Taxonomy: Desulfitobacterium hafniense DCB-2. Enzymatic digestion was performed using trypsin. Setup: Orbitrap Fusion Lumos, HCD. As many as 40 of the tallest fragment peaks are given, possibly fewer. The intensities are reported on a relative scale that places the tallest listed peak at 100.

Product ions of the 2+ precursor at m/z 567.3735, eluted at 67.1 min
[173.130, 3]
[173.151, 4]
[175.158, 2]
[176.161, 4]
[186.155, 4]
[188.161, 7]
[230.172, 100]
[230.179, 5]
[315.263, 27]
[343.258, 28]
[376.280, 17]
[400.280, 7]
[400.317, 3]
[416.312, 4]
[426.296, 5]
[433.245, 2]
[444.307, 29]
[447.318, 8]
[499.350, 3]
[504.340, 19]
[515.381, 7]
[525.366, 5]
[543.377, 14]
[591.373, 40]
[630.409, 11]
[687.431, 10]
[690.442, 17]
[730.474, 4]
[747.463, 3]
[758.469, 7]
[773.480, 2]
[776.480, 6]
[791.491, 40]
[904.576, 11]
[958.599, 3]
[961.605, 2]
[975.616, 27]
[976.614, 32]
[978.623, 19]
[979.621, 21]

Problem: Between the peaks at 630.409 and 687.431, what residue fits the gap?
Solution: The spacing comes out at 57.022. That corresponds to glycine (G), residue mass 57.021.

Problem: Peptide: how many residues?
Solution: 7 residues.

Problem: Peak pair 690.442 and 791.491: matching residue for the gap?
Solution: gap=101.049; residue=threonine (T); residue mass=101.048

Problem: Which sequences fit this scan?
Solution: [+229.1629]-ITVSGAK[+229.1629]
Posterior probability: 99%

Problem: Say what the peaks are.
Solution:
  230.172 intact tag
  791.491 y6
  591.373 y4
  444.307 b2
  343.258 b1
  315.263 a1
  504.340 y3
  376.280 y1
  690.442 y5
  543.377 b3
  630.409 b4
  687.431 b5
  447.318 y2
  758.469 b6
  515.381 a3
  525.366 b3-H2O
  426.296 b2-H2O
  730.474 a6
  416.312 a2
  773.480 y6-H2O

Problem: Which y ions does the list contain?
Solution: y1, y2, y3, y4, y5 and y6.

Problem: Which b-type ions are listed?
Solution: b1, b2, b3, b4, b5 and b6.

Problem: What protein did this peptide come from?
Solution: UDP-N-acetylglucosamine 1-carboxyvinyltransferase (murA, B8FZ31), residues 16 to 22.

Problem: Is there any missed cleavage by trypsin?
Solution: Missed sites: 0.